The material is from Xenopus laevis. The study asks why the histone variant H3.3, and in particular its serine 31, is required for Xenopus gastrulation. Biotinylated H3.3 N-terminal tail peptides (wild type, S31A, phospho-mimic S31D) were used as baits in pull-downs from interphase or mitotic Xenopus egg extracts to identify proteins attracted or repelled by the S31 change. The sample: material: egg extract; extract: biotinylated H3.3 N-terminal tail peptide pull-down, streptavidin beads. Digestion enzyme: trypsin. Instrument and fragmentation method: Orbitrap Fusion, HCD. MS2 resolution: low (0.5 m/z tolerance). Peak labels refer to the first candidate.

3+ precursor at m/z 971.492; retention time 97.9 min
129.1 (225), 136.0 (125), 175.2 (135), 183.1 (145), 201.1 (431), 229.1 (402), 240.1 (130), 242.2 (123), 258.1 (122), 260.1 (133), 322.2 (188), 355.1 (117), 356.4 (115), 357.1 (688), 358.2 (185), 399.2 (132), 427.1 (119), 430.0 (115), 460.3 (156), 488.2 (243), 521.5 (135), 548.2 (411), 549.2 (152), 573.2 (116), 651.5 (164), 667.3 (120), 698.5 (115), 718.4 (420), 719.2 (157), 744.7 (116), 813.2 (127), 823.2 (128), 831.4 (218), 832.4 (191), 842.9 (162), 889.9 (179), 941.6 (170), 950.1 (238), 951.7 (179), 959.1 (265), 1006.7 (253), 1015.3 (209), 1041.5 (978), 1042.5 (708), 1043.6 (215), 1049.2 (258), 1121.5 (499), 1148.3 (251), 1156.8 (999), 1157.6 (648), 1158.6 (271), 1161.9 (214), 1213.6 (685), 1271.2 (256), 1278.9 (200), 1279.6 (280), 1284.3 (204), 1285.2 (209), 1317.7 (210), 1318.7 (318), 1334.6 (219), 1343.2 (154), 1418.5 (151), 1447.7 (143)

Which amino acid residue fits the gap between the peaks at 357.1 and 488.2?
The residue mass of methionine (M) is 131.0, which matches the gap of 131.1.

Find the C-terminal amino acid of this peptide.
Arginine, R.

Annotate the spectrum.
y1 at 175.2; y2 at 322.2; y4 at 548.2; y6 at 718.4; y7 at 831.4; y9^2 at 521.5; y11 at 1317.7; y17^2 at 1006.7; y19^2 at 1121.5; y20^2 at 1156.8; y21^2 at 1213.6; y22^2 at 1278.9; b2 at 229.1; b3 at 357.1; b4 at 488.2; b9 at 1015.3; a2 at 201.1; y9 or b18^2 at 1041.5; imm(Y) at 136.0; b3 M+1 at 358.2; y4 M+1 at 549.2; y6 M+1 at 719.2

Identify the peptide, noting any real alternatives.
VEQMIANDNSLNHEYLPILGLPEFR
How sure: very high, 99%

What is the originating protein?
Aspartate aminotransferase (got1.S, Q7ZTK9), residues 55 to 79.

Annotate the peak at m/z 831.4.
Peak m/z 831.4 -> y7: the last 7 residues (LGLPEFR), charge 1+.

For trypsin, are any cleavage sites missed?
No, none.